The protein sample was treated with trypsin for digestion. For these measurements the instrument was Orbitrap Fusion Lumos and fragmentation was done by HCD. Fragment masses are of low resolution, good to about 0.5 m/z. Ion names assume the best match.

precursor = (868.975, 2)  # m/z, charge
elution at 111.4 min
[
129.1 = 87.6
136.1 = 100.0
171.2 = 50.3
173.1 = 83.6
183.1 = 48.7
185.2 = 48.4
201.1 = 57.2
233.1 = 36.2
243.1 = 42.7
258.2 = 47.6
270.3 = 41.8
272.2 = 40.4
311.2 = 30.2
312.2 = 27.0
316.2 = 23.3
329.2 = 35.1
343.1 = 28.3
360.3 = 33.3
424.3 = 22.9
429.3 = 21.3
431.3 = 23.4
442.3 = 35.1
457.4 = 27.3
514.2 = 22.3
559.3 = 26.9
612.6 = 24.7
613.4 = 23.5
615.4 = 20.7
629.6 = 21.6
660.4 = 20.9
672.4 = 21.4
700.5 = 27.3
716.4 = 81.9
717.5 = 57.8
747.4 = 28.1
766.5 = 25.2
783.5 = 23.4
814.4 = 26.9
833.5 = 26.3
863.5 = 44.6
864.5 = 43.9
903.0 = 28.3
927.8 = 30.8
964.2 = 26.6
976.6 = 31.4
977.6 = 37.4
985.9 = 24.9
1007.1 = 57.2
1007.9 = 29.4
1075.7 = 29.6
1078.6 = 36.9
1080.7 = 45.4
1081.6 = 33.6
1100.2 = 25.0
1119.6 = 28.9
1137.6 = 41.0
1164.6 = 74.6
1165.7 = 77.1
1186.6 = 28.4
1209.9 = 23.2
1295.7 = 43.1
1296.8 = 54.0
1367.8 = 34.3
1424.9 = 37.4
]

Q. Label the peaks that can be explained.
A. {"y2 +PR": 272.2, "y6": 716.4, "y7 +F": 863.5, "y8 +L": 976.6, "y10 +ST": 1164.6, "y11 +M": 1295.7, "b2 +LS": 201.1, "b5 +LGA": 442.3, "b7 +MS": 660.4, "b2-H2O": 183.1, "b5-H2O": 424.3, "a2": 173.1}

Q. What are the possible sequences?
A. LSLGAMSTLFPSLFPR - 99%

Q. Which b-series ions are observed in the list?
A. b2, b5 and b7.

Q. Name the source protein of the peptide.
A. Anaphase-promoting complex subunit 15 (Anapc15, P60007), residues 7 to 22.